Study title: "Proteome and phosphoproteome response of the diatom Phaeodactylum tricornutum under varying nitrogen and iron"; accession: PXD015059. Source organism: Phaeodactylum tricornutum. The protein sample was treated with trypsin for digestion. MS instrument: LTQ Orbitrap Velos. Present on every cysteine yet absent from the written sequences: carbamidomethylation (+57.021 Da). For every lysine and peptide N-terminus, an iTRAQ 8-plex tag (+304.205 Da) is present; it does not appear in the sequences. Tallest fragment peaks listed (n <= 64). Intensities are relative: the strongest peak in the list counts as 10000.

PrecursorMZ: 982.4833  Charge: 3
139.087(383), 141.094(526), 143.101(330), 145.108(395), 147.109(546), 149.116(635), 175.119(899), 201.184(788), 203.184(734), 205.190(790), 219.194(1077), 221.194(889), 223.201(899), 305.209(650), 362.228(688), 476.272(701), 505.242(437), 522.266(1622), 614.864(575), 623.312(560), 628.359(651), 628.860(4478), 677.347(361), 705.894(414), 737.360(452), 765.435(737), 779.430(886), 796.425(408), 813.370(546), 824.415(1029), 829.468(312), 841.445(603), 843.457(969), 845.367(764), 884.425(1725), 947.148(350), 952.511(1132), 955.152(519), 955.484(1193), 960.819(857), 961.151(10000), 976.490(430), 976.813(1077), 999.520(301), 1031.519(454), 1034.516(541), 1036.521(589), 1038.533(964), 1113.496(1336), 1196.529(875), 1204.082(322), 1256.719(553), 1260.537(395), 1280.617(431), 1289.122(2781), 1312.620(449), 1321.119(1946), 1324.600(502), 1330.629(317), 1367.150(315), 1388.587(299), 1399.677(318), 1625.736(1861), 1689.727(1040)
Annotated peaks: 175.12: y1; 522.27: y4; 623.31: y5; 737.36: y6; 884.43: y7; 1113.50: y10; 1260.54: y11; 1388.59: y12; 1689.73: y15; 845.37: y15(2+); 362.23: b1; 476.27: b2; 677.35: b5; 824.42: b6; 1256.72: b7; 628.86: b7(2+); 705.89: b9(2+); 779.43: b10(2+); 843.46: b11(2+); 1031.52: b15(2+); 505.24: y4-NH3; 1196.53: y11-CH4SO; 1625.74: y15-CH4SO; 813.37: y15-CH4SO(2+); 1204.08: b18-NH3(2+); 796.43: a6; 961.15: parent-CH4SO(3+); 976.49: parent-H2O(3+); 976.81: parent-NH3(3+); 305.21: intact tag
Top hit: GNGGSFKPGFQM[Oxidation]GGDFNTPSYR
Match confidence: 99%
PTMs: oxidation on M12
Calculated mass: 2944.4387 Da
Matched intensity: 60%
Bond coverage: 14 of 21
Order not fixed by the main ion series: G3-S5, P8-G9, G13-D15, P19-Y21